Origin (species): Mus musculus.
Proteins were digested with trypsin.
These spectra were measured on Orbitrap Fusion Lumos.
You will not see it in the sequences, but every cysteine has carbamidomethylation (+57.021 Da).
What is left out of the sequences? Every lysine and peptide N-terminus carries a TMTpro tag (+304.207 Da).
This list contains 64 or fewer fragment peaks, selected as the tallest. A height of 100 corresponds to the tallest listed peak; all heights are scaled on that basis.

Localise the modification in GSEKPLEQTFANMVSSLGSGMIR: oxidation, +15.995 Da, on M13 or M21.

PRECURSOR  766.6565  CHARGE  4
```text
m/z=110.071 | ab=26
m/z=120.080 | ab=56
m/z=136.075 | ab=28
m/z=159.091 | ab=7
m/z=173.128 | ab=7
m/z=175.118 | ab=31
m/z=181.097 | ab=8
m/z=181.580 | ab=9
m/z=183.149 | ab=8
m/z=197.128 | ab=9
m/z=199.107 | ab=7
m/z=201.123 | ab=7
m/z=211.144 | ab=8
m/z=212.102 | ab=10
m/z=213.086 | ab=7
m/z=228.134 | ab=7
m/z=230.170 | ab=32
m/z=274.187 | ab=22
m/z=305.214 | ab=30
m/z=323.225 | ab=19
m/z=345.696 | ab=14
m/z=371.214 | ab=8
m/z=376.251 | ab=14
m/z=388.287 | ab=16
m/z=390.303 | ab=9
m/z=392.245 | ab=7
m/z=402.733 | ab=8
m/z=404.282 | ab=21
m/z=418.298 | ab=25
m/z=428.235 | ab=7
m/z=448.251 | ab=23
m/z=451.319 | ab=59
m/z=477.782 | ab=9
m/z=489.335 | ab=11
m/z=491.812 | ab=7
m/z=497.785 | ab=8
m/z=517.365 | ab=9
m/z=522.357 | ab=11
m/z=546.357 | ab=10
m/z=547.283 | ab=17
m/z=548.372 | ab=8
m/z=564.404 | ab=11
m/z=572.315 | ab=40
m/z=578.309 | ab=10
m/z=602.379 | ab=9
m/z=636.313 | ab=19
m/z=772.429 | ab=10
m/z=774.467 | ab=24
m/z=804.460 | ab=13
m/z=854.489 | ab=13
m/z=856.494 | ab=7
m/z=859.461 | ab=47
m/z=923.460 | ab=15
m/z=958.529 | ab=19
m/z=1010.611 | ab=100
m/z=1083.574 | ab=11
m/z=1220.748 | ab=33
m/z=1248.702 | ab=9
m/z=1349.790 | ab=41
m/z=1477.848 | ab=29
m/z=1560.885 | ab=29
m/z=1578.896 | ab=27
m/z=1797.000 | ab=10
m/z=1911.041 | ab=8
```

site: M21 | peptide: GSEKPLEQTFANMVSSLGSGM(ox)IR. Putting the modification on M21 matches y6 at 636.313 and y9 at 923.460; putting it on M13 does not.

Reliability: confident, 98%
Marked peaks: 120.080: imm(F), 175.118: y1, 305.214: whole tag, 572.315: y6-CH4SO, 578.309: b3, 636.313: y6, 772.429: y8-CH4SO, 859.461: y9-CH4SO, 923.460: y9, 958.529: y10-CH4SO, 1010.611: b4, 1220.748: b6, 1349.790: b7, 1477.848: b8, 1560.885: b9-H2O, 1578.896: b9, 1797.000: b11, 1911.041: b12